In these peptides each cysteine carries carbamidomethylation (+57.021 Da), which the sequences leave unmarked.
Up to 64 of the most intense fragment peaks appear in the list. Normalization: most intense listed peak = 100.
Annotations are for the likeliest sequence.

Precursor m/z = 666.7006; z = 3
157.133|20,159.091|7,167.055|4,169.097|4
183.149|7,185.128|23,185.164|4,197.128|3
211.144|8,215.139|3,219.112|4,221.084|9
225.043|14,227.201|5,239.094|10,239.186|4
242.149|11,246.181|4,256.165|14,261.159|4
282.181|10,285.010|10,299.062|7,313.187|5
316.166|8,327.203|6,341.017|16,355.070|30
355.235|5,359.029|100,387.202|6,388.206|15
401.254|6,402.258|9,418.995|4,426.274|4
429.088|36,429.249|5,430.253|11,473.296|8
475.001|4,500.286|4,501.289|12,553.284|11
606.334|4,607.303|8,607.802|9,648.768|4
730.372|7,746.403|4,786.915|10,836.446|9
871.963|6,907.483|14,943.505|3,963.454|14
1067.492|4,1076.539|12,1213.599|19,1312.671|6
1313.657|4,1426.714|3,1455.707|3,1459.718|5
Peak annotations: 246.18 is y2 +VK | 963.45 is y8 | 1076.54 is y9 +L | 1213.60 is y10 +H | 607.30 is y10^2 | 1312.67 is y11 +V | 730.37 is y12^2 +F | 786.92 is y13^2 +L | 836.45 is y14^2 +V | 871.96 is y15^2 +A | 907.48 is y16^2 +A | 185.13 is b2 +LA | 256.17 is b3 +A | 327.20 is b4 +A | 426.27 is b5 +V | 157.13 is a2 | 242.15 is AAV internal | 313.19 is AAAV internal | 355.24 is AAVL internal | 607.80 is y10^2+i
Match: LAAAVLFVHLNCSENLVK
Confidence: confident
Theoretical neutral mass: 1997.0768 Da
Share of listed intensity explained: 32%
Bond coverage: 10 of 17
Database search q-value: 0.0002
Measured neutral mass: 1997.080 Da
Order not shown by the fragments: L1-A2, N11-L16, V17-K18

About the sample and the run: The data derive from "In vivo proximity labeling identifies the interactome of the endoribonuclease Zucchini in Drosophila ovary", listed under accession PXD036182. The sample was prepared from Drosophila melanogaster. Experimental condition: material: ovary; extract: streptavidin-enriched biotinylated peptides. enzyme=trypsin. Note that the data were acquired on Orbitrap Eclipse with HCD fragmentation.